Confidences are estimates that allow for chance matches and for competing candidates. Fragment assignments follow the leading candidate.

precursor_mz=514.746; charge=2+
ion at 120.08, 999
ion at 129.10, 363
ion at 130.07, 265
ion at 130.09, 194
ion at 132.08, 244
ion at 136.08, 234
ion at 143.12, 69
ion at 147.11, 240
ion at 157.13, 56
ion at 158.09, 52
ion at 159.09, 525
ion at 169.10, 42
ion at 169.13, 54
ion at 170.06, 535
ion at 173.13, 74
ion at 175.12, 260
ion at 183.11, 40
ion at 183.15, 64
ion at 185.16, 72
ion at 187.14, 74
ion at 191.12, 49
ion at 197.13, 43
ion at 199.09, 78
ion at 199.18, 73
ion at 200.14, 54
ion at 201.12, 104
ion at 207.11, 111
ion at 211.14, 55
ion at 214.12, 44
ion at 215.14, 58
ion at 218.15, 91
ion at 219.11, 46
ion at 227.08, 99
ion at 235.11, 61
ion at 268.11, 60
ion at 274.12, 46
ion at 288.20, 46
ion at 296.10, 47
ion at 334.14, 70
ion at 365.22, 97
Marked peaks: 147.11 y1, 218.15 y2, 365.22 y3, 129.10 y1-H2O, 130.09 y1-NH3, 200.14 y2-H2O, 201.12 y2-NH3, 334.14 internal FAD, 120.08 imm. F, 159.09 imm. W
Best candidate: WGSFADFAK (90%)
Monoisotopic mass: 1027.4763 Da
Bond coverage: 3 of 8
Order not shown by the fragments: W1-D6

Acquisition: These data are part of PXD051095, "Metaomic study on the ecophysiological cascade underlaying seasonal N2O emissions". Sample details: organism: wastewater treatment plant microbial community; extract: total protein, tryptic peptides. Proteolysis: trypsin. These are HCD spectra acquired on Q Exactive Plus.